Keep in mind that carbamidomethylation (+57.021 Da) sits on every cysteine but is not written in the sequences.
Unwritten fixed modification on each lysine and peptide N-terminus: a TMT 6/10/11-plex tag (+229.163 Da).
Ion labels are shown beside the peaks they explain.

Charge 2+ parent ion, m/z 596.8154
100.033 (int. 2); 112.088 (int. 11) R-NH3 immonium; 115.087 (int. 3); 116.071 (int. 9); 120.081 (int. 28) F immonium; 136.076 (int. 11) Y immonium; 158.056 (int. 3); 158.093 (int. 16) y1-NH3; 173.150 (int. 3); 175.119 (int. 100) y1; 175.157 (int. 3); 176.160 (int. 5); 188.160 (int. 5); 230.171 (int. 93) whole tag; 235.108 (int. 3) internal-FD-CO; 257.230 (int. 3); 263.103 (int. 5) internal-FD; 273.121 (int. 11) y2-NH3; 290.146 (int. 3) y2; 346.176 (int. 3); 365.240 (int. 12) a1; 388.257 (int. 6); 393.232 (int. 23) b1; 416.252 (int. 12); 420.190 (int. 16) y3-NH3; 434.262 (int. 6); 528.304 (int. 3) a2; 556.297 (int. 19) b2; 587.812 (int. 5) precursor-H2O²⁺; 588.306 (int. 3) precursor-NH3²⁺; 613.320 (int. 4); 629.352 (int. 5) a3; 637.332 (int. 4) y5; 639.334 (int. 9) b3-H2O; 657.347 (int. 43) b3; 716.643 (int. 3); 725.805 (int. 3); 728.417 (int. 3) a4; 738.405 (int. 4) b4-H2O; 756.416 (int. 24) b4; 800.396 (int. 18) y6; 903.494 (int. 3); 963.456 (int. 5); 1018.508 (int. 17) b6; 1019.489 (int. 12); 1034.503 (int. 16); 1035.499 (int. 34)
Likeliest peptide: YYTVFDR
Certainty: 99%
PTMs: only the fixed ones | Matched intensity: 77% | Neutral mass: 1191.616 Da | Order taken from the database: none

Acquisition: The sample was taken from Homo sapiens. Synovial tissue lysed in SDT buffer (SDS, Tris, DTT), trypsin digestion, TMT labelling, high pH reversed-phase fractionation into fractions, LC-MS/MS on Q Exactive. Digestion protease: trypsin. The peptide ions were fragmented by HCD; the mass spectrometer was Q Exactive.